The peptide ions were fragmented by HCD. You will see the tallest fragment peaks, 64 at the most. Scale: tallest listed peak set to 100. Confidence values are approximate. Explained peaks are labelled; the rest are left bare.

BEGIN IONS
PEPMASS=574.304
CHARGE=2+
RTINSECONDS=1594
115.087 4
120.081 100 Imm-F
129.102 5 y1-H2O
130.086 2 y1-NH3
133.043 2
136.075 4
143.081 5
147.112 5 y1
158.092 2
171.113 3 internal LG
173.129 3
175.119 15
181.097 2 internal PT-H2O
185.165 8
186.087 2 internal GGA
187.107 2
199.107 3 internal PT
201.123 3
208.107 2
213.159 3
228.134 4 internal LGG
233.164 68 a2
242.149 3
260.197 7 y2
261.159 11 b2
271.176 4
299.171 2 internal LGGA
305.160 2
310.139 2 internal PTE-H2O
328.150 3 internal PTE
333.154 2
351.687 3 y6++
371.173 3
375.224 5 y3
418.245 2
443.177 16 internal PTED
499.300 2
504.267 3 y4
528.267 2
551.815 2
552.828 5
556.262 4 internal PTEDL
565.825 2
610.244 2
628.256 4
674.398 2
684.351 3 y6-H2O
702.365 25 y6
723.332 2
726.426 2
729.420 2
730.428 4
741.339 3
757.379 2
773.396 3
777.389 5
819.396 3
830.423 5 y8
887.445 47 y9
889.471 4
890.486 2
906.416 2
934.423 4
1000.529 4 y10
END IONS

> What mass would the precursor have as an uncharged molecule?
1146.593 Da, found by subtracting 1.00728 from the m/z and multiplying the difference by 2.

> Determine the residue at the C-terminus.
The residue is lysine (K).

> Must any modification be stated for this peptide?
No, none to report.

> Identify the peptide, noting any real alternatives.
FLGGAPTEDLK (very strong, 99%)